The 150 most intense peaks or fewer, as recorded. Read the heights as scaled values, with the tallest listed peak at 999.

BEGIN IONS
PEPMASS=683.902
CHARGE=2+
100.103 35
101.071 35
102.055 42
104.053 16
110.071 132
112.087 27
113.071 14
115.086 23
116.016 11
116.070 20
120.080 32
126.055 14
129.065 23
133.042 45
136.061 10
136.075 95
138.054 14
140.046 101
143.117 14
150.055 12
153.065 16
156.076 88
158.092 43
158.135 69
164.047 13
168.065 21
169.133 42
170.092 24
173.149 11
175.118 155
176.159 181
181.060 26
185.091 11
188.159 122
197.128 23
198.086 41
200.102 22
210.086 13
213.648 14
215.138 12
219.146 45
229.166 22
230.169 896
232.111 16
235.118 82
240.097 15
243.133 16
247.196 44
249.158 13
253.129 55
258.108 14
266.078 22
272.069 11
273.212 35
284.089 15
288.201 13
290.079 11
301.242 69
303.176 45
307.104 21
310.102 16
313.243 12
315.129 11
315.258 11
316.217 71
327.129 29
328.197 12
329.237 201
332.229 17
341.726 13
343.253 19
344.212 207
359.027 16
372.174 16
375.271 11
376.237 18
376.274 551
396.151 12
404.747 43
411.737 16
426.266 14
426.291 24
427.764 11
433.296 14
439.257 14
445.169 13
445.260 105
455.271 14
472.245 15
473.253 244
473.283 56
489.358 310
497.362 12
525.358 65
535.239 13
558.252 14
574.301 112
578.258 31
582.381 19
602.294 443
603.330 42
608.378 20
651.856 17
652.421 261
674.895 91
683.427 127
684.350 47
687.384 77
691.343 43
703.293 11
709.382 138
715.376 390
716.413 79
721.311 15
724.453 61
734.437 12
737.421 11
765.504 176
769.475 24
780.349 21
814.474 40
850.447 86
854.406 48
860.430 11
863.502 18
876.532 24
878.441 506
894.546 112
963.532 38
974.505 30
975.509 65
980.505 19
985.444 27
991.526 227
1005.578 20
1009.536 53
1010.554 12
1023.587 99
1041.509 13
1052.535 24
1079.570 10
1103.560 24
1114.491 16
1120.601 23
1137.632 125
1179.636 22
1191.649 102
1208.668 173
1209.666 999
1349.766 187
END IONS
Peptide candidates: {"[TMT6plex]-NEELYIK[TMT6plex]": "99%"}
PTMs: a TMT 6/10/11-plex tag on the N-terminus and a TMT 6/10/11-plex tag on K7
Theoretical neutral mass: 1365.7910 Da
Bonds covered: 6 of 6
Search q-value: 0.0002
Source protein: Peptidase M20 dimerisation domain-containing protein (NEMVEDRAFT_v1g183701, A7RZC0)
Measured neutral mass: 1365.789 Da
Residues whose order the peaks leave open: none
Marked peaks:
  376.274 y1
  489.358 y2
  652.421 y3
  765.504 y4
  894.546 y5
  1023.587 y6
  344.212 b1
  473.253 b2
  602.294 b3
  715.376 b4
  878.441 b5
  991.526 b6
  876.532 y5-H2O
  1005.578 y6-H2O
  860.430 b5-H2O
  974.505 b6-NH3
  316.217 a1
  445.260 a2
  574.301 a3
  687.384 a4
  850.447 a5
  963.532 a6
  674.895 parent-H2O²⁺
  215.138 int EL-CO
  243.133 int EL
  372.174 int EEL
  535.239 int EELY
  102.055 immonium E
  136.075 immonium Y
  230.169 tag ion

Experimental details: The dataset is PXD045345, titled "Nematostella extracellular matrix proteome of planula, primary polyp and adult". Origin (species): Nematostella vectensis. The sample: material: decellularized mesoglea (extracellular matrix). Protein cleavage by trypsin. Which instrument? Q Exactive.